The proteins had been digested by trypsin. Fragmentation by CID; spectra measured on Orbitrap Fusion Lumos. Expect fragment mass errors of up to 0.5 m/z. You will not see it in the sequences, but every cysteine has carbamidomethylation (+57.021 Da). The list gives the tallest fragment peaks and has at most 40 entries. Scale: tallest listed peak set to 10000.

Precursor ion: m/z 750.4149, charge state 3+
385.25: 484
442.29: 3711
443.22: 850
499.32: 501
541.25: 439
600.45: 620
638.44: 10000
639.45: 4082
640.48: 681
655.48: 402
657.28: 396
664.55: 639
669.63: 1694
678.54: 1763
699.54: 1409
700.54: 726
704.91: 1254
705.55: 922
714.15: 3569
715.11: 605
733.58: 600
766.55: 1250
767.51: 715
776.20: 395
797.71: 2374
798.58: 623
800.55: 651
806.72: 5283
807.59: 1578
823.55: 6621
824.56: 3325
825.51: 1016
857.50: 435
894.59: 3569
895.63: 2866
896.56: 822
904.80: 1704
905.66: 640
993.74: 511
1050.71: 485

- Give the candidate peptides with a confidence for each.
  {"KAAEVTVTGPSGTGVAGQPVGPIR": "99%"}

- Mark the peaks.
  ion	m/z
y3	385.25
y4	442.29
y6	638.44
y7	766.55
y8	823.55
y9	894.59
y10	993.74
y11	1050.71
y17++	776.20
b5	499.32
b6	600.45
b7	699.54
b8	800.55
b9	857.50
b15++	678.54
b16++	714.15
b18++	806.72
b20++	904.80
b15-H2O++	669.63
b16-H2O++	704.91
b17-H2O++	733.58
b18-H2O++	797.71
y4 isotope	443.22
y6 isotope	639.45
b7 isotope	700.54
y7 isotope	767.51
y8 isotope	824.56

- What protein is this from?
  Thioester domain-containing protein (L860_08350, A0A9X5LSJ6), residues 243 to 266 (other genes whose proteins hold it: 1).

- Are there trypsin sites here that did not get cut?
  It contains 1, located after K1.